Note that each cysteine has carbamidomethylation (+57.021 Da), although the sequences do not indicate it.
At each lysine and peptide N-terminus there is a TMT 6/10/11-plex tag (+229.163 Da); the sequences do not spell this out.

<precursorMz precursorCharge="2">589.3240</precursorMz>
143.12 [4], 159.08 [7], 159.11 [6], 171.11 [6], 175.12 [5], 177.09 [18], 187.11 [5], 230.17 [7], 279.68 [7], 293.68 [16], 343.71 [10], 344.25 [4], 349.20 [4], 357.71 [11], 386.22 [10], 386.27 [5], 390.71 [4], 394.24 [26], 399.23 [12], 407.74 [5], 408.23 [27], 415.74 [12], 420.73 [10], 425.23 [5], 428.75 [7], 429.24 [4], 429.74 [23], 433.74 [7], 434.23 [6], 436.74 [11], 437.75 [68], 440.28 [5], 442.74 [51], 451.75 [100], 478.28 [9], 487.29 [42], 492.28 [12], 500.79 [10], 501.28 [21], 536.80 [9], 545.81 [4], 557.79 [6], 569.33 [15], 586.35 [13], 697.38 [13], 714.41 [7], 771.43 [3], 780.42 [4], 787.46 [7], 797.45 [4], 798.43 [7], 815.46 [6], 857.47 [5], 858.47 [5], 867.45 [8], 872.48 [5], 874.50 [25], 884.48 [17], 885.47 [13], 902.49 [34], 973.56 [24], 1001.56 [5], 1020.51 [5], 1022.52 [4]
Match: RAEQTSVAS
Assignment confidence: high, 99%
Mods: only the fixed ones
Elemental formula: C45[13C]4H85N14[15N]O18
Calculated mass: 1176.6302 Da
Precursor error: +2.8 ppm
Share of listed intensity explained: 59%
Source protein: Large ribosomal subunit protein mL44 (Mrpl44, Q9CY73)
Position in protein: 325-333
Protein's organism: Mus musculus
Measured neutral mass: 1176.633 Da
Order taken from the database: A2-E3
Peak annotations: y2 +AS = 177.09 | b1 +R = 386.27 | b3 +AE = 586.35 | b4 +Q = 714.41 | b4²⁺ = 357.71 | b5 +T = 815.46 | b5²⁺ = 408.23 | b6 +S = 902.49 | b6²⁺ = 451.75 | b7 +V = 1001.56 | b7²⁺ = 501.28 | b8²⁺ +A = 536.80 | y2-H2O = 159.08 | b2-NH3 = 440.28 | b3-NH3 = 569.33 | b4-NH3 = 697.38 | b4-NH3²⁺ = 349.20 | b5-H2O = 797.45 | b5-NH3 = 798.43 | b5-H2O²⁺ = 399.23 | b6-H2O = 884.48 | b6-NH3 = 885.47 | b6-H2O²⁺ = 442.74 | b7-H2O²⁺ = 492.28 | a5 = 787.46 | a6 = 874.50 | a7 = 973.56 | internal VA-CO = 143.12 | internal SV-CO = 159.11 | internal VA = 171.11 | internal SV = 187.11 | whole tag = 230.17

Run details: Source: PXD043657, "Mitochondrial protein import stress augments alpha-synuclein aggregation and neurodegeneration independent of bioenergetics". The sample originates from Mus musculus. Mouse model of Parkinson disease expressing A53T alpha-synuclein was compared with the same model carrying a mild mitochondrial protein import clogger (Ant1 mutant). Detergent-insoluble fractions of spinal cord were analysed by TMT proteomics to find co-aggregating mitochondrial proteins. The sample: material: spinal cord, Triton X-100 insoluble fraction; extract: 0.5% Triton X-100 insoluble fraction. Protein cleavage by trypsin. MS instrument: Orbitrap Fusion Lumos.